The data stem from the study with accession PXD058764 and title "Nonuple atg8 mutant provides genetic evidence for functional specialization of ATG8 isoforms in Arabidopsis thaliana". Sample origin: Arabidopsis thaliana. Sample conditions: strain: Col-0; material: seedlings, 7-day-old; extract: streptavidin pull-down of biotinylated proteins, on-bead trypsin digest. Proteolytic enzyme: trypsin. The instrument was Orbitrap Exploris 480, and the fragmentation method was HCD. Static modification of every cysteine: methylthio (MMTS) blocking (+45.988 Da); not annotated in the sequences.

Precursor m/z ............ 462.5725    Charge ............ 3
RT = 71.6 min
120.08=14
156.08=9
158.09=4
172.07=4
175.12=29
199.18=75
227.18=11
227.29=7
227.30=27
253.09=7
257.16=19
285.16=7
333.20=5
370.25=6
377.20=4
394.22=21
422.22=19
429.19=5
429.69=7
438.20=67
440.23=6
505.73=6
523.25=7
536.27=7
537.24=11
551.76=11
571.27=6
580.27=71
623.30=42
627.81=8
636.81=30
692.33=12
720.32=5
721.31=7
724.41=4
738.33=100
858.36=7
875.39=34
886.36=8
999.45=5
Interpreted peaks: y6 at 738.33, a2 at 199.18, y11²⁺ at 580.27, y7²⁺ at 438.20, y5 at 623.30, y7 at 875.39, y12²⁺ at 636.81, y1 at 175.12, y2-NH3 at 257.16, y10²⁺ at 551.76, b2 at 227.18, y12-H2O²⁺ at 627.81, int(LGGG) at 285.16, y6-NH3 at 721.31, int(HN[Deamidated]) at 253.09, y7-NH3 at 858.36, y4 at 536.27, y9²⁺ at 523.25, y3-NH3 at 370.25, y11-H2O²⁺ at 571.27, y6-H2O at 720.32, b10 at 999.45, y7-H2O²⁺ at 429.19, int(GGG) at 172.07, y1-NH3 at 158.09
Top hit: LLGGGLHN[Deamidated]SCIVR (prob. 99%)
Mods: deamidation on N8
Error: +0.1 ppm
Bonds covered: 10 of 12
Protein: T-complex protein 1 subunit theta (CCT8, Q94K05)
Species: Arabidopsis thaliana
Precursor neutral mass: 1384.696 Da